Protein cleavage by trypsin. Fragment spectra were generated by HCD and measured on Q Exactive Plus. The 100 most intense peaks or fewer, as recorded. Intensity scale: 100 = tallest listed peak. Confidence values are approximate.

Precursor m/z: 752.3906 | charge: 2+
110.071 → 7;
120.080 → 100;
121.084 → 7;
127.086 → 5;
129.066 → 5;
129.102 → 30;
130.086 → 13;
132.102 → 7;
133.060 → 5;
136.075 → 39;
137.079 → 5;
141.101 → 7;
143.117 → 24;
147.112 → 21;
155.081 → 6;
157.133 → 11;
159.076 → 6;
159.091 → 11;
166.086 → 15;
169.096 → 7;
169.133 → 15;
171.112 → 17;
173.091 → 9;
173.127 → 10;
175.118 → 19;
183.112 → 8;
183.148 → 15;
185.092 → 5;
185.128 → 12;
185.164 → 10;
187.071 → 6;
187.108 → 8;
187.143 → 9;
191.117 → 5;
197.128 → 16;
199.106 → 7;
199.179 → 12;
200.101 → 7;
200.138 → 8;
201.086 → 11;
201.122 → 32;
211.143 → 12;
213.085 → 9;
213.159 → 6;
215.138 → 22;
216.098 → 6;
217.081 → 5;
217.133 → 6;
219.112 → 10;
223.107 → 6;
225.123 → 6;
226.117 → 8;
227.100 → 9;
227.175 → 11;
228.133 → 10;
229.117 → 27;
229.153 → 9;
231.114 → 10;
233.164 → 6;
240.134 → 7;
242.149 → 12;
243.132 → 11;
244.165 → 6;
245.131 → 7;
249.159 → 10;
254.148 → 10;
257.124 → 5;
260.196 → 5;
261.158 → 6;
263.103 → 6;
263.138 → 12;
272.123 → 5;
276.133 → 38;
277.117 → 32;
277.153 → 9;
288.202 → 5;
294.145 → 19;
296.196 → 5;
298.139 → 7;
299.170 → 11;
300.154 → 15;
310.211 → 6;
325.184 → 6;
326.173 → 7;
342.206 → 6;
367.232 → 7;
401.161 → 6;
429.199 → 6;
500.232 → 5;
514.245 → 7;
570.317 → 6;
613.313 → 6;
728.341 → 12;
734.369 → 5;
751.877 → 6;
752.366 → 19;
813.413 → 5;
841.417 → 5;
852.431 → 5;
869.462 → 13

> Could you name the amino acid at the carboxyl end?
It is phenylalanine (F).

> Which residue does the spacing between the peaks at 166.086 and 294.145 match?
The spacing comes out at 128.059. That corresponds to glutamine (Q), residue mass 128.059.

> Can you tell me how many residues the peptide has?
Length: 14 residues.

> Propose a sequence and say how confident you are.
VEAEALDIAQGIQF
Chance of being right: 99%
Other candidates: none found

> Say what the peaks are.
120.080 -> Imm-F, 121.084 -> Imm-F M+1, 166.086 -> y1, 201.122 -> a2, 229.117 -> b2, 257.124 -> int(AQG), 272.123 -> int(AEA), 276.133 -> y2-H2O, 277.117 -> y2-NH3, 294.145 -> y2, 299.170 -> int(QGI), 300.154 -> b3, 401.161 -> int(EAEA), 429.199 -> b4, 500.232 -> b5, 613.313 -> b6, 728.341 -> b7, 841.417 -> b8